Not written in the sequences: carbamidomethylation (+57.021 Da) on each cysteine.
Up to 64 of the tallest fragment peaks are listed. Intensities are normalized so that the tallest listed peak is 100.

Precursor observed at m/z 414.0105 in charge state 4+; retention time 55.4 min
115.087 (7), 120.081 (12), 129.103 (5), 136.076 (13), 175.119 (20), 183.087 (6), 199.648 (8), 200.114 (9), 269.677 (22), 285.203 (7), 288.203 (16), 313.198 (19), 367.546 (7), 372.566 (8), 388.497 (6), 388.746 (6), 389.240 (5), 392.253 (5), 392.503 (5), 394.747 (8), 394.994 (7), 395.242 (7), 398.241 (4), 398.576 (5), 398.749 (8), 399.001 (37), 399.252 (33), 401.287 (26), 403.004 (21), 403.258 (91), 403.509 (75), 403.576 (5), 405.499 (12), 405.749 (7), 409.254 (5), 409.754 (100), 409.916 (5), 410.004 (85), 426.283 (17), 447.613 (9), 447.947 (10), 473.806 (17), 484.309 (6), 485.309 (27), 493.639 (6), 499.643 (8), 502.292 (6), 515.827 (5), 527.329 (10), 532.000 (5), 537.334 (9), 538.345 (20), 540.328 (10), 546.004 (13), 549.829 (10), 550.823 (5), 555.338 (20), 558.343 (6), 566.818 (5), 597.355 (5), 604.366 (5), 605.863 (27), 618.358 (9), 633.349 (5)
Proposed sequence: (carb)-RLITYRLRHLLR, probability 99%
PTMs: carbamylation on the N-terminus
Molecular formula: C74H129N27O16
Precursor mass error: +1.1 ppm
Bonds covered: 8 of 11
From protein: Transcription intermediary factor 1-alpha (TRIM24, O15164)
Taxon: Homo sapiens
Measured neutral mass: 1652.013 Da
Order not fixed by the main ion series: Y5-R8
Peak identities:
115.087 7 n/a
120.081 12 n/a
129.103 5 n/a
136.076 13 imm. Y
175.119 20 y1
183.087 6 n/a
199.648 8 n/a
200.114 9 b1
269.677 22 y4(2+)
285.203 7 a2
288.203 16 y2
313.198 19 b2
367.546 7 n/a
372.566 8 b8(3+)
388.497 6 n/a
388.746 6 n/a
389.240 5 n/a
392.253 5 n/a
392.503 5 n/a
394.747 8 n/a
394.994 7 n/a
395.242 7 n/a
398.241 4 n/a
398.576 5 n/a
398.749 8 n/a
399.001 37 n/a
399.252 33 n/a
401.287 26 y3
403.004 21 n/a
403.258 91 n/a
403.509 75 n/a
403.576 5 n/a
405.499 12 n/a
405.749 7 n/a
409.254 5 b3-NH3
409.754 100 p-NH3(4+)
409.916 5 y9(3+)
410.004 85 p-NH3(4+) M+1
426.283 17 b3
447.613 9 y10(3+)
447.947 10 y10(3+) M+1
473.806 17 y7-NH3(2+)
484.309 6 n/a
485.309 27 y11(3+)
493.639 6 b11(3+)
499.643 8 n/a
502.292 6 n/a
515.827 5 n/a
527.329 10 b4
532.000 5 n/a
537.334 9 n/a
538.345 20 y4
540.328 10 n/a
546.004 13 n/a
549.829 10 b8-NH3(2+)
550.823 5 n/a
555.338 20 y8-NH3(2+)
558.343 6 b8(2+)
566.818 5 n/a
597.355 5 n/a
604.366 5 n/a
605.863 27 y9-NH3(2+)
618.358 9 b9-NH3(2+)
633.349 5 n/a

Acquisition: The sample comes from Homo sapiens. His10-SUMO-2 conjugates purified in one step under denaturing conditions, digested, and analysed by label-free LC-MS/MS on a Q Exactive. Experimental condition: strain: U2OS; treatment: untreated; time: 0 h; extract: His10-SUMO-2 conjugate purification (denaturing). Peptides were produced with trypsin as the protease. Dissociation method: HCD.